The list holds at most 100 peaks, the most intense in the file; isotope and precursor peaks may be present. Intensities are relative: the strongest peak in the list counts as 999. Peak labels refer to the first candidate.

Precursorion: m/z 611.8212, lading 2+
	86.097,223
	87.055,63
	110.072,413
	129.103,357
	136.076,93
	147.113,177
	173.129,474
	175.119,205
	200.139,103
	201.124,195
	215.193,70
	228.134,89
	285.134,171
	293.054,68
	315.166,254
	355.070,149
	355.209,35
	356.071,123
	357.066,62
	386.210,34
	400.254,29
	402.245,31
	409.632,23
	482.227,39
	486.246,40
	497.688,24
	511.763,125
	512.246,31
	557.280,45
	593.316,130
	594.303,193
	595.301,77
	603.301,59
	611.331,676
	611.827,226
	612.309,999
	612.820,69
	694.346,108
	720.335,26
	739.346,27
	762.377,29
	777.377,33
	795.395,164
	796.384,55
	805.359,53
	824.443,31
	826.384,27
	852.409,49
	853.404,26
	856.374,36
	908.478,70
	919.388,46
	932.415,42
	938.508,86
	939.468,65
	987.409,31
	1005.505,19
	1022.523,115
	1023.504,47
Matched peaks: 147.113 y1, 355.209 y3, 486.246 y4, 694.346 y6, 795.395 y7, 908.478 y8, 1022.523 y9, 511.763 y9^2, 201.124 b2, 315.166 b3, 939.468 b9, 129.103 y1-H2O, 777.377 y7-H2O, 1005.505 y9-NH3, 173.129 a2, 611.827 p^2, 200.139 internal IN-CO, 228.134 internal IN, 86.097 imm(L/I), 87.055 imm(N), 110.072 imm(H)
Best match: SINITHAMAHK
Probability: 99%
Modifications: none
Chemical formula: C52H87N17O15S
Theoretical neutral mass: 1221.6288 Da
Mass error: -0.8 ppm
Matched intensity: 45%
Protein match: Exonuclease 1 (Exo1, Q9QZ11)
Protein's organism: Mus musculus
Precursor neutral mass: 1221.628 Da

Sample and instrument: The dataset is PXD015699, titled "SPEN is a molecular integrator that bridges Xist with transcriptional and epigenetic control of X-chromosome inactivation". Taxonomy: Mus musculus. Sample conditions: material: nuclear extract; extract: GFP-trap immunoprecipitate. Proteolytic enzyme: trypsin. The instrument was Q Exactive HF-X, and the fragmentation method was HCD.